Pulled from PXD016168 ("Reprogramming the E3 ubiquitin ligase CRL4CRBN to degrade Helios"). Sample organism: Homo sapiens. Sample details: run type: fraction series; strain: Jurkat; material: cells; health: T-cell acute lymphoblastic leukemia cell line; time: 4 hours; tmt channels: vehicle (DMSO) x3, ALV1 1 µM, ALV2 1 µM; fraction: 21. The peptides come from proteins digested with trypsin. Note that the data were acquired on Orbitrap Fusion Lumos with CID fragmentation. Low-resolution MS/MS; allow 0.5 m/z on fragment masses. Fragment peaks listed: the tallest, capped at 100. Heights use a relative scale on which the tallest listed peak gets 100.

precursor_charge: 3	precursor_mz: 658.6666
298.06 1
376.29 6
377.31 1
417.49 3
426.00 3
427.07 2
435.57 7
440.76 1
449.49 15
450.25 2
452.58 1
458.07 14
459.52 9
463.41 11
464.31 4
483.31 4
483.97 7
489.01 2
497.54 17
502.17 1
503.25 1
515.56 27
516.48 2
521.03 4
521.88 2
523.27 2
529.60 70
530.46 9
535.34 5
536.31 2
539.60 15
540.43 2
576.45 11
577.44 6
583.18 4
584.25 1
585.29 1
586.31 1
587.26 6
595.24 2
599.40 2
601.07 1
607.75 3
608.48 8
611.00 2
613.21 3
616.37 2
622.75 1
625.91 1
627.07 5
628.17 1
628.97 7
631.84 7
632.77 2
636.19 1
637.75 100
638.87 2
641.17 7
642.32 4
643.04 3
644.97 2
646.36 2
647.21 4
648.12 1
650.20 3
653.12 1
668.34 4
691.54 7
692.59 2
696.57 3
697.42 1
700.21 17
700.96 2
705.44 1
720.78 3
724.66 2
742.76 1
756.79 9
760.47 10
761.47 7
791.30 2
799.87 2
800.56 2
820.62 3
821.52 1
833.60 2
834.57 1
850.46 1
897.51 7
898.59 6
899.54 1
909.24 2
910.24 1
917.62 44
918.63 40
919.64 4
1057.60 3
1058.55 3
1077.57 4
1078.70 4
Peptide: [TMT6plex]-M[Oxidation]SAPQHC[Carbamidomethyl]PEDISK[TMT6plex]
Probability correct: 99%
Modifications: a TMT 6/10/11-plex tag on the N-terminus, oxidation on M1, carbamidomethylation on C7 and a TMT 6/10/11-plex tag on K13
Chemical formula: C77[13C]8H138N20[15N]2O27S2
Calculated mass: 1972.9752 Da
Bond coverage: 9 of 12
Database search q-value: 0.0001
Taxon: Homo sapiens
Residues the ladder does not order: M1-A3, P4-Q5
What each peak is: {"376.29": "y1", "449.49": "b6++", "459.52": "y6++", "463.41": "y2", "529.60": "b7++", "535.34": "b3", "536.31": "b3 M+1", "539.60": "y7++", "576.45": "y3", "691.54": "y4", "692.59": "y4 M+1", "700.21": "b10++", "756.79": "b11++", "760.47": "b5", "820.62": "y5", "821.52": "y5 M+1", "897.51": "b6", "917.62": "y6", "1057.60": "b7", "1077.57": "y7"}